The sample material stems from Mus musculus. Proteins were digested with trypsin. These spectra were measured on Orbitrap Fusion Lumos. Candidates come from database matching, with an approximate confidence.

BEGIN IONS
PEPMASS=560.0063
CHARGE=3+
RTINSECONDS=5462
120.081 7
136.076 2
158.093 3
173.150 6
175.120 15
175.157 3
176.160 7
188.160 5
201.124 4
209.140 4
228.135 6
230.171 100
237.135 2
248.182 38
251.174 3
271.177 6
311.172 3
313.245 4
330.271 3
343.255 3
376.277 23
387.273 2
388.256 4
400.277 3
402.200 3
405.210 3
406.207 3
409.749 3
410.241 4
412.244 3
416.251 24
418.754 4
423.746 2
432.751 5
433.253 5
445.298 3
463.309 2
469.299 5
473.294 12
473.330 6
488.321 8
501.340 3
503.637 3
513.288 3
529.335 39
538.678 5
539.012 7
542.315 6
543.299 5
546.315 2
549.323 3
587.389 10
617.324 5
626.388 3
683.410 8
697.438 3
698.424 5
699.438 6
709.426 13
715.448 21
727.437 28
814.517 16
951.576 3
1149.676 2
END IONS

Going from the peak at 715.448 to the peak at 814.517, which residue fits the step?
The spacing comes out at 99.069. That corresponds to valine (V), residue mass 99.068.

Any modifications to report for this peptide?
Yes, list a TMT 6/10/11-plex tag on the N-terminus.

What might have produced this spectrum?
(tmt)-WLPTHVQVTVLR (confidence 0.99)

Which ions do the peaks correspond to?
- 158.093: y1-NH3
- 175.120: y1
- 230.171: cleaved tag
- 271.177: y2-NH3
- 387.273: y3
- 388.256: a1
- 416.251: b1
- 423.746: b5-H2O²⁺
- 432.751: b5²⁺
- 433.253: b5²⁺ iso1
- 488.321: y4
- 501.340: a2
- 529.335: b2
- 546.315: b7²⁺
- 587.389: y5
- 626.388: b3
- 697.438: y6-H2O
- 698.424: y6-NH3
- 699.438: a4
- 709.426: b4-H2O
- 715.448: y6
- 727.437: b4
- 814.517: y7
- 951.576: y8
- 1149.676: y10

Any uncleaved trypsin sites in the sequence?
Missed cleavages: none.

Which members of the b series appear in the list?
b1, b2, b3, b4, b5 and b7.